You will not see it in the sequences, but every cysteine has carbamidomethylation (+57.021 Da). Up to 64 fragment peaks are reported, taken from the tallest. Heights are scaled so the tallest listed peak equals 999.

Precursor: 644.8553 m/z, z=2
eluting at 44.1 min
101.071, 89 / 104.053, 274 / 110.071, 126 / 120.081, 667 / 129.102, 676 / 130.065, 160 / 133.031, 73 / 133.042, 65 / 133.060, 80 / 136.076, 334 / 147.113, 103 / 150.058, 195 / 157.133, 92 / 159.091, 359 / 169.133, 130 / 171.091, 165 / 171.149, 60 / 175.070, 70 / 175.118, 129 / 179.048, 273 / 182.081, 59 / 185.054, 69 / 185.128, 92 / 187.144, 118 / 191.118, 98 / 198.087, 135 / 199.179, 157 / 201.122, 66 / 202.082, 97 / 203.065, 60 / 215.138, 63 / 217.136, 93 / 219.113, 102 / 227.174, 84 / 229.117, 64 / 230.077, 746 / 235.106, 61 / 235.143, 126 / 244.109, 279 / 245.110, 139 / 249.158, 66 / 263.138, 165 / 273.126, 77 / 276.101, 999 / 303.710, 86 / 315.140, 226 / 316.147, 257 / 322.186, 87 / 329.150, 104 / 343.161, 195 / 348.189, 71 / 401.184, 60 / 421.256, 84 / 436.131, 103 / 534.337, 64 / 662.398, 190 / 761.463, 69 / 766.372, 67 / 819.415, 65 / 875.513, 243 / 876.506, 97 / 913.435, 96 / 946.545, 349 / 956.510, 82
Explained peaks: 175.118 y1 +R, 322.186 y2 +F, 421.256 y3 +V, 534.337 y4 +I, 662.398 y5 +Q, 761.463 y6 +V, 875.513 y7 +N, 946.545 y8 +A, 230.077 b2 +DN, 343.161 b3 +I, 202.082 a2, 101.071 Q immonium, 120.081 F immonium
Suggested sequence: DNIANVQIVFR [99%]
Elemental formula: C57H93N17O17
Calculated monoisotopic mass: 1287.6935 Da
Mass error: +1.9 ppm
Share of listed intensity explained: 28%
Bond coverage: 9 of 10
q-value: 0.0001
Residues the ladder does not order: D1-N2

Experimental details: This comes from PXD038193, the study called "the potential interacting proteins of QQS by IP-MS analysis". Sample organism: Arabidopsis thaliana. Conditions of this sample: material: anthers; time: flower stage 12-15; genotype: QQS overexpression (35S:QQS-Flag); extract: anti-FLAG immunoprecipitation. Peptides were generated by digestion with trypsin. Peptides were fragmented with HCD and the spectra were recorded on LTQ.